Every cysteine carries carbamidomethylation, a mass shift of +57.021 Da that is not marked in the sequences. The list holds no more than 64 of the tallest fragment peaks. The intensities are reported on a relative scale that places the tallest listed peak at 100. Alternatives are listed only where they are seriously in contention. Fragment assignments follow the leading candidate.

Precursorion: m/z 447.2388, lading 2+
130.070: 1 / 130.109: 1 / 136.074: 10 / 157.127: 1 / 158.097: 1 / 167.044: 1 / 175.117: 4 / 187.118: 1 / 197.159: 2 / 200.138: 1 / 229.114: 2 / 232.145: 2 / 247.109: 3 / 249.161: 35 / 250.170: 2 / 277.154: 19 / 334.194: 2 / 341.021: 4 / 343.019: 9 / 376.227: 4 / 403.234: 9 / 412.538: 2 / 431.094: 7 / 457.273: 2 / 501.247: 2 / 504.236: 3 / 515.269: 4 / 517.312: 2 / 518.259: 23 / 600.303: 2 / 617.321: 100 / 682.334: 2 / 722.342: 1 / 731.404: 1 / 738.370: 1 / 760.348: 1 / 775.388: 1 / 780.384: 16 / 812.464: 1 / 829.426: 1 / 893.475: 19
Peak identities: y1 175.117, y3 403.234, y4 518.259, y5 617.321, y6 780.384, b2 277.154, b3 376.227, y5-NH3 600.303, a2 249.161, precursor 893.475, imm(Y) 136.074
Peptide: LYVDIDR
Assignment confidence: 99%
Molecular formula: C40H64N10O13; Monoisotopic mass: 892.4654 Da; Error: -2.7 ppm; Bonds covered: 5 of 6; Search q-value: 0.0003; Measured neutral mass: 892.463 Da; Residues whose order the peaks leave open: I5-D6

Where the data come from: Peptides were produced with trypsin as the protease.